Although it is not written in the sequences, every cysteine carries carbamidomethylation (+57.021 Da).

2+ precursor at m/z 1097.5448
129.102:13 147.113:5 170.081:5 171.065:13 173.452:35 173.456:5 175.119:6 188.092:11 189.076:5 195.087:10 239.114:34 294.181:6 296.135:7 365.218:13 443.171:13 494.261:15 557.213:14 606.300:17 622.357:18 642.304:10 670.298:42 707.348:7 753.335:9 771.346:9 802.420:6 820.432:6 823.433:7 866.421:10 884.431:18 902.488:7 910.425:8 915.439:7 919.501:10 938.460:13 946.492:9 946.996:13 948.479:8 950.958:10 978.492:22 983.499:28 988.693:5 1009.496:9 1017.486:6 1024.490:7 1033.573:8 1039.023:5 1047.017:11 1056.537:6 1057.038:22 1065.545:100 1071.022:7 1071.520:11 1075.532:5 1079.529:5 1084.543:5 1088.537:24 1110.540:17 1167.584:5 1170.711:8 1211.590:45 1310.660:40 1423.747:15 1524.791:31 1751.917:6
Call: THGM[Oxidation]NITIVTTASNDKEAFK
Probability: 0.99
Mods: oxidation on M4
Monoisotopic mass: 2193.0736 Da
Error: +0.7 ppm
Cleavages seen: 17 of 19
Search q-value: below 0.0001
Species: Sulfurospirillum multivorans
Observed mass: 2193.075 Da
Fragment annotation:
  129.102 y1-H2O
  147.113 y1
  195.087 internal-HG
  239.114 b2
  294.181 y2
  296.135 b3
  365.218 y3
  443.171 b4
  494.261 y4
  557.213 b5
  606.300 y11^2+
  622.357 y5
  642.304 a6
  670.298 b6
  707.348 b7-CH4SO
  753.335 b7-H2O
  771.346 b7
  820.432 b8-CH4SO
  866.421 b8-H2O
  884.431 b8
  915.439 b17^2+
  919.501 b9-CH4SO
  938.460 y8
  946.492 y18-CH4SO^2+
  946.996 y18-CH4SO^2+ M+1
  950.958 b18^2+
  978.492 y18^2+
  983.499 b9
  1009.496 y9
  1024.490 b19^2+
  1047.017 y19^2+
  1065.545 parent-CH4SO^2+
  1084.543 b10
  1088.537 parent-H2O^2+
  1110.540 y10
  1167.584 b11-H2O
  1211.590 y11
  1310.660 y12
  1423.747 y13
  1524.791 y14
  1751.917 y16

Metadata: The study covers Sulfurospirillum multivorans and Sulfurospirillum cavolei NBRC 109482. Digestion: trypsin. Recorded with HCD fragmentation (instrument: Orbitrap Fusion).